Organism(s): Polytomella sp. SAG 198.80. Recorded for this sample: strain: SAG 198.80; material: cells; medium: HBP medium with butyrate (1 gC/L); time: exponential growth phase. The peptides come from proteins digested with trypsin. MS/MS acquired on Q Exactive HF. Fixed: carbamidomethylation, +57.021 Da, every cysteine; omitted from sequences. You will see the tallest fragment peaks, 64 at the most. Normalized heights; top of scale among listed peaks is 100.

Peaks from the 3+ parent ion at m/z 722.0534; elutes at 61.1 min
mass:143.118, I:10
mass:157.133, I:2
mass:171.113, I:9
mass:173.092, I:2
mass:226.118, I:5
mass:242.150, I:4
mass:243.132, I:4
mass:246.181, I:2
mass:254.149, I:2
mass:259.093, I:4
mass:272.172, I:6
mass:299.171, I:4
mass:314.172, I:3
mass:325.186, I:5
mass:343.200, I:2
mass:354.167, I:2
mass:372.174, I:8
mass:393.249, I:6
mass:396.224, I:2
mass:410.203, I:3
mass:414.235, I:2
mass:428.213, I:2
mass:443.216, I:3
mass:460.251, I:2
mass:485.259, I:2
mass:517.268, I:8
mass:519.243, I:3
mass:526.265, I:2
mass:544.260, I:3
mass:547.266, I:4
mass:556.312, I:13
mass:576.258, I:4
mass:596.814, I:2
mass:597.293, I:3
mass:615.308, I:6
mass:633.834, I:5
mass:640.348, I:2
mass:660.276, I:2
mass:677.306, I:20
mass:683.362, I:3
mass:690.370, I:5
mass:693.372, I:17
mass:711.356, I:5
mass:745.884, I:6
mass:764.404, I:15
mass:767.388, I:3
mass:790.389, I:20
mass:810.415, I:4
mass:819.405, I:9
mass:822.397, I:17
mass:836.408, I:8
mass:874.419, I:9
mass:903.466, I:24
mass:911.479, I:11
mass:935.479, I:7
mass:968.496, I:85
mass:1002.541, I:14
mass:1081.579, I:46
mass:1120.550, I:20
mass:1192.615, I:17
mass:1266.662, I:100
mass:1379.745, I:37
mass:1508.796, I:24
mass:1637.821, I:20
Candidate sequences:
1. AVATALEELGQLGFAHYFVK - 0.99
Monoisotopic mass: 2163.1364 Da; Error: +0.9 ppm; Bonds covered: 16 of 19; Precursor neutral mass: 2163.138 Da
Peak annotations:
y11 1266.662
y8 968.496
y9 1081.579
y12 1379.745
y13 1508.796
y14 1637.821
y5 693.372
y10-NH3 1192.615
y6 764.404
y4 556.312
y7 911.479
a2 143.118
b2 171.113
internal LEE 372.174
y3 393.249
y13-H2O++ 745.884
y12++ 690.370
y11++ 633.834
b4-H2O 325.186
b3 242.150
internal HYFV 547.266
internal LGQ 299.171
internal LE 243.132
internal EE 259.093
y14-H2O++ 810.415
b8-H2O 767.388
internal ALE 314.172
internal YFV 410.203
internal ALEE 443.216
internal LEEL 485.259
b5-H2O 396.224
y10-NH3++ 596.814
b4 343.200
b5 414.235
internal LEE-H2O 354.167
internal AT 173.092
y2 246.181
internal ELGQ 428.213